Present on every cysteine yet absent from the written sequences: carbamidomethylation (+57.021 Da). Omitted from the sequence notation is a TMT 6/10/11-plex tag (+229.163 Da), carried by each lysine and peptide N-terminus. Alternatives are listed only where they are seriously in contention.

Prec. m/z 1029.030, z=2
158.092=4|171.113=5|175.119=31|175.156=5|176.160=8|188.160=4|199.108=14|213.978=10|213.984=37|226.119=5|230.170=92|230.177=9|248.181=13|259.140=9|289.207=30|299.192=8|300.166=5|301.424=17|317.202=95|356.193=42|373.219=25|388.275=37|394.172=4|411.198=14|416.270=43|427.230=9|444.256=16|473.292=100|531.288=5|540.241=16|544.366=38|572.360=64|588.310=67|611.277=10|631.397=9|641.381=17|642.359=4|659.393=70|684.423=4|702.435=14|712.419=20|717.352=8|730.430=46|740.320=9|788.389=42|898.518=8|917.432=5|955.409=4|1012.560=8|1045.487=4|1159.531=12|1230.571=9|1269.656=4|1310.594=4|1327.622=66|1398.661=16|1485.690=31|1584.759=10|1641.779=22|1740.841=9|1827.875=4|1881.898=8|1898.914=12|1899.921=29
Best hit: SVGVSAPAGGQEAEGSAPTR
Confidence in the match: very high
Close rivals: none found
Modifications: only the fixed ones
Intensity explained: 85%
Cleavages seen: 17 of 19
Source protein: Megakaryocyte-associated tyrosine-protein kinase (Matk, P41242)
Location: 482-501
Measured neutral mass: 2056.045 Da
Order taken from the database: P18-T19
Marked peaks: 158.092 y1-NH3, 171.113 int(PT-CO), 175.119 y1, 199.108 int(PT), 226.119 int(PAG), 230.170 cleaved tag, 259.140 y2-NH3, 289.207 a1, 317.202 b1, 356.193 y3-NH3, 373.219 y3, 388.275 a2, 411.198 int(PAGGQ), 416.270 b2, 427.230 y4-NH3, 444.256 y4, 473.292 b3, 531.288 y5, 540.241 int(PAGGQE), 544.366 a4, 572.360 b4, 588.310 y6, 631.397 a5, 641.381 b5-H2O, 659.393 b5, 702.435 a6, 712.419 b6-H2O, 717.352 y7, 730.430 b6, 788.389 y8, 898.518 b8, 917.432 y9, 1012.560 b10, 1045.487 y10, 1159.531 y12, 1230.571 y13, 1269.656 b12, 1310.594 y14-NH3, 1327.622 y14, 1398.661 y15, 1485.690 y16, 1584.759 y17, 1641.779 y18, 1740.841 y19

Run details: Material from Mus musculus was analysed. Conditions of this sample: run type: fraction series; material: hippocampus; time: 12 months of age; extract: RIPA-insoluble fraction (8 M urea, 2% SDS); tmt mix: wild type and N40K transgenic; fraction: 28. The digestion used trypsin. Setup: Q Exactive HF, HCD.